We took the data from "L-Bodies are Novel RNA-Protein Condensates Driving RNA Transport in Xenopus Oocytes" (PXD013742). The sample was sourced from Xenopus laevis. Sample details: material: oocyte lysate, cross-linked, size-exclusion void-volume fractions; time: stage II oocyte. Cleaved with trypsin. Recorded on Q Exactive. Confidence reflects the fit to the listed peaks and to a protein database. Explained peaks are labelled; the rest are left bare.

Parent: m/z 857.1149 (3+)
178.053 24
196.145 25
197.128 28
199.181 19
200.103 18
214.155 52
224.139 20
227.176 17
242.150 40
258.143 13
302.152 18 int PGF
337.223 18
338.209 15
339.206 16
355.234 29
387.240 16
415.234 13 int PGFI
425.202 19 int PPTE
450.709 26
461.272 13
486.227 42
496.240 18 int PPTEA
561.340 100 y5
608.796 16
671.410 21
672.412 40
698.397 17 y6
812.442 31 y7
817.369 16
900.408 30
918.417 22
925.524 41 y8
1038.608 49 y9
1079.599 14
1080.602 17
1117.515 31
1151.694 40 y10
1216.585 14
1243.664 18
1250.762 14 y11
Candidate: SDPPTEASSFTAQVIILNHPGFIK 0.90
Chemical formula: C117H181N29O36 | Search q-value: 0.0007 | Observed mass: 2568.323 Da | Stretches of unproven order: S1-Q13, P20-K24